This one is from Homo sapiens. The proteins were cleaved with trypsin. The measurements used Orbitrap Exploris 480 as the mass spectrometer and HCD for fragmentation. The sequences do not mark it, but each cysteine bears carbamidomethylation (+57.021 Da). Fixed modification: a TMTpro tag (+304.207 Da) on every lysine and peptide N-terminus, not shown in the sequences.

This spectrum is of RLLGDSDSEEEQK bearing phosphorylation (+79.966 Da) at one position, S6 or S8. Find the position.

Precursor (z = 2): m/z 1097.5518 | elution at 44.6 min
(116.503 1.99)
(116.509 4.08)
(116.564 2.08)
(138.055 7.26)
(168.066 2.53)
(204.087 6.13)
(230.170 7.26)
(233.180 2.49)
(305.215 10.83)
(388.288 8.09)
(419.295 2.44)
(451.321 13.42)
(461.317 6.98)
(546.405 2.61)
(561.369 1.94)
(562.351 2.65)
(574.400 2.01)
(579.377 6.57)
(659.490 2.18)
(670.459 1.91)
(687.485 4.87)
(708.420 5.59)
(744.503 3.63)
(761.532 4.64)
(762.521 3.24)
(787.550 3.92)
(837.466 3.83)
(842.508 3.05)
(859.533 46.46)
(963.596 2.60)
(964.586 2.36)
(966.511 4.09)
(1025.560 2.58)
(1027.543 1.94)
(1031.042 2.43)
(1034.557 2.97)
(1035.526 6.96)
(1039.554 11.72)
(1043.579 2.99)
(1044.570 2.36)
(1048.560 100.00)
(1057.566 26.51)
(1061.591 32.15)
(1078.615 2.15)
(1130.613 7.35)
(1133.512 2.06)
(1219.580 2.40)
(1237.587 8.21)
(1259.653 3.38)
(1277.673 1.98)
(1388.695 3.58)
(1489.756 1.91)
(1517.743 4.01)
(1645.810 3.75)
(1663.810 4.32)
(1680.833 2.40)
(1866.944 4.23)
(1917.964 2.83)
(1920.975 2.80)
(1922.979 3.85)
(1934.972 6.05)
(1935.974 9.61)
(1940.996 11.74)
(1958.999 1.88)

Ion(s) b7+ at 1061.591 and y6+ at 1133.512: match for S8, no match for S6. It sits on S8: RLLGDSDS(ph)EEEQK.

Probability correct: 0.99
Fragment annotation:
tag ion: 305.215
y1+: 451.321
b1+: 461.317
a2+: 546.405
y2-H2O+: 561.369
y2-NH3+: 562.351
b2+: 574.400
y2+: 579.377
a3+: 659.490
b3-NH3+: 670.459
b3+: 687.485
y3+: 708.420
b4+: 744.503
y4+: 837.466
b5-NH3+: 842.508
b5+: 859.533
y5+: 966.511
y6-H3PO4+: 1035.526
b7-H2O+: 1043.579
b7-NH3+: 1044.570
precursor-H3PO4++: 1048.560
b7+: 1061.591
b8-H3PO4+: 1130.613
y6+: 1133.512
y8-H3PO4+: 1237.587
b9-H3PO4+: 1259.653
b10-H3PO4+: 1388.695
b11-H3PO4+: 1517.743
b12-H3PO4+: 1645.810